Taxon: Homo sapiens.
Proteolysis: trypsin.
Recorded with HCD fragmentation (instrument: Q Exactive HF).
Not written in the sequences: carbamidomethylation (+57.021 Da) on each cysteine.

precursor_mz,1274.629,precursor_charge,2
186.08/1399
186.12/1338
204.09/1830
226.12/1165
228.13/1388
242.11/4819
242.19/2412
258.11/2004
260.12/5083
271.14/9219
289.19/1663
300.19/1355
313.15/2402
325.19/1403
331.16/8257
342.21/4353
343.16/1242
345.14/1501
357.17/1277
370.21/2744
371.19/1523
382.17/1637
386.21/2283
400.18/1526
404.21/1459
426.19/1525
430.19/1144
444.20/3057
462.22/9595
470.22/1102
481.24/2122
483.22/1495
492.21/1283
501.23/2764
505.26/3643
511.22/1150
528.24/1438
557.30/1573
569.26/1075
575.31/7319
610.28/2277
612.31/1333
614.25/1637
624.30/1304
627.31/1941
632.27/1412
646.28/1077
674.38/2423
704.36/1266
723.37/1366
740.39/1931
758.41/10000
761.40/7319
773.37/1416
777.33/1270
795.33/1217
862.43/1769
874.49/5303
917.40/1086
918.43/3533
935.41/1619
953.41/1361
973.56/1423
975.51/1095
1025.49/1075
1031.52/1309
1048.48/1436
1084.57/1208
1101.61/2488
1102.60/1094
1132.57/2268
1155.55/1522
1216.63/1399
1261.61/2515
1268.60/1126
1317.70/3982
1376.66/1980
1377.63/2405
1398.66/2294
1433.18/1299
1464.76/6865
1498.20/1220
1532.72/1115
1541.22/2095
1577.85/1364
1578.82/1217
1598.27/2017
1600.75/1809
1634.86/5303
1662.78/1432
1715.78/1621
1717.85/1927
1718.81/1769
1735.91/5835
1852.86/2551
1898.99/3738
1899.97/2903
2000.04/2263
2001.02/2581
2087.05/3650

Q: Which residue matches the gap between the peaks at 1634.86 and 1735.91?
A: That is a gap of 101.05, so it matches threonine (T) (residue mass 101.05).

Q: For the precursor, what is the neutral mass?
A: By the relation M = (m/z − 1.00728) × 2, M is 2547.243 Da.

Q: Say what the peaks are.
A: int KG = 186.12 | int QV = 228.13 | b3-H2O = 242.11 | int LK = 242.19 | b3 = 260.12 | int VLS = 300.19 | b4-H2O = 313.15 | b4 = 331.16 | int TDQ = 345.14 | b5-H2O = 444.20 | y4 = 462.22 | int FTDQ = 492.21 | y5-H2O = 557.30 | y5 = 575.31 | b7-H2O = 632.27 | y6 = 674.38 | y7 = 761.40 | b8-H2O = 795.33 | y8 = 874.49 | b10-H2O = 953.41 | y9 = 973.56 | y10 = 1101.61 | y11 = 1216.63 | y12 = 1317.70 | y13 = 1464.76 | y14 = 1577.85 | y15 = 1634.86 | y16 = 1735.91 | y17 = 1898.99 | y18 = 2000.04 | b20 = 2087.05

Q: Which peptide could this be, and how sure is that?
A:
#1 STAAMSTYTGIFTDQVLSVLKGEE, probability 99%

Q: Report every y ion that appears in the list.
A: y4, y5, y6, y7, y8, y9, y10, y11, y12, y13, y14, y15, y16, y17 and y18.